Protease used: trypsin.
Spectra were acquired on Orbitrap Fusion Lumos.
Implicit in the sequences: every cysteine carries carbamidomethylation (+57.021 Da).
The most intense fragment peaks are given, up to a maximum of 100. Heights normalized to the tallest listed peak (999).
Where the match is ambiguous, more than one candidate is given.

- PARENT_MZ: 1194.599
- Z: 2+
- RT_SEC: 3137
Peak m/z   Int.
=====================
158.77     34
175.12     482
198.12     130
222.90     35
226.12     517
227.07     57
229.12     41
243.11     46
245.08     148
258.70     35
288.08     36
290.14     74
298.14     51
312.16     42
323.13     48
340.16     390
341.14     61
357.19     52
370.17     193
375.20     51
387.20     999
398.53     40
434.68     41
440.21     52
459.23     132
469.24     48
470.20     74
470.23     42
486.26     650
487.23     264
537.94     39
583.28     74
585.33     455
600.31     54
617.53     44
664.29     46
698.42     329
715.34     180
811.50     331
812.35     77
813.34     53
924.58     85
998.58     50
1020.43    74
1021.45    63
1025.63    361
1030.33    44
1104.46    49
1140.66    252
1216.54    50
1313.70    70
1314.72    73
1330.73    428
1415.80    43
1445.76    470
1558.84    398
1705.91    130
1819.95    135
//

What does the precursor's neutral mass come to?
Multiplying (m/z − 1.00728) by 2 gives a neutral mass of 2387.183 Da.

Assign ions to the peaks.
175.12 is y1+ +R, 290.14 is y2+ +D, 387.20 is y3+ +P, 486.26 is y4+ +V, 585.33 is y5+ +V, 698.42 is y6+ +I, 811.50 is y7+ +L, 924.58 is y8+ +I, 1025.63 is y9+ +T, 1140.66 is y10+ +D, 1330.73 is y11+ +W[+3.9949], 1445.76 is y12+ +D, 1558.84 is y13+ +L, 1705.91 is y14+ +F, 1819.95 is y15+ +N, 245.08 is b2+ +ED, 370.17 is y3-NH3+, 469.24 is y4-NH3+, 1313.70 is y11-NH3+, 227.07 is b2-H2O+, 812.35 is b7-H2O+, 813.34 is b7-NH3+, 198.12 is internal PQ-CO, 226.12 is internal PQ, 229.12 is internal LD, 243.11 is internal QN, 340.16 is internal PQN, 375.20 is internal NFL, 440.21 is internal DVPQ, 487.23 is internal PQNF, 600.31 is internal PQNFL, 715.34 is internal PQNFLD

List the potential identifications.
1. EDVPQNFLDW[+3.9949]DTILIVVPDR	highly likely, 90%

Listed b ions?
b2.